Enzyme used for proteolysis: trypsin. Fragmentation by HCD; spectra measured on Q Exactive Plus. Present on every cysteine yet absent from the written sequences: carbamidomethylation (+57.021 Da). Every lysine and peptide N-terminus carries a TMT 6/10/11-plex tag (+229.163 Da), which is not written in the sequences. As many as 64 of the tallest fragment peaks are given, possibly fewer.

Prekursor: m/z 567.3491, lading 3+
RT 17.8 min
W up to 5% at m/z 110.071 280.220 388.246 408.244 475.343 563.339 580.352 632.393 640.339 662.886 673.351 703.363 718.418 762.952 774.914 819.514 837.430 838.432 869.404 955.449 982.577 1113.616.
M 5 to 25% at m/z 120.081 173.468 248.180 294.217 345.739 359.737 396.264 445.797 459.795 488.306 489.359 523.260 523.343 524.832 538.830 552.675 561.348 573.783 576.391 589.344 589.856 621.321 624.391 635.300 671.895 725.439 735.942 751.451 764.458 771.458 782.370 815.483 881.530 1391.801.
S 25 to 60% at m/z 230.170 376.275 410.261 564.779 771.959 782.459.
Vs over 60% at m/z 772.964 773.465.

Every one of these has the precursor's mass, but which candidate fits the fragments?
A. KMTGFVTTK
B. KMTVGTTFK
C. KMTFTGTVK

B, which is KMTVGTTFK. b and y ions matched: 9 for A, 16 for B and 11 for C.

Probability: 99%
Fragment annotation: y(1) 376.275, y(5) 782.459, b(3)^2+ 410.261, tag ion 230.170, prec-18^3+ 561.348, y(2) 523.343, b(4)^2+ 459.795, y(3) 624.391, b(6)^2+ 538.830, b(5)^2+ 488.306, immonium F 120.081, y(6) 881.530, b(2)^2+ 359.737, y(4) 725.439, b(1)^2+ 294.217, y(7) 982.577, b(8)^2+ 662.886, y(8) 1113.616, b(7)-18^2+ 580.352, b(3) 819.514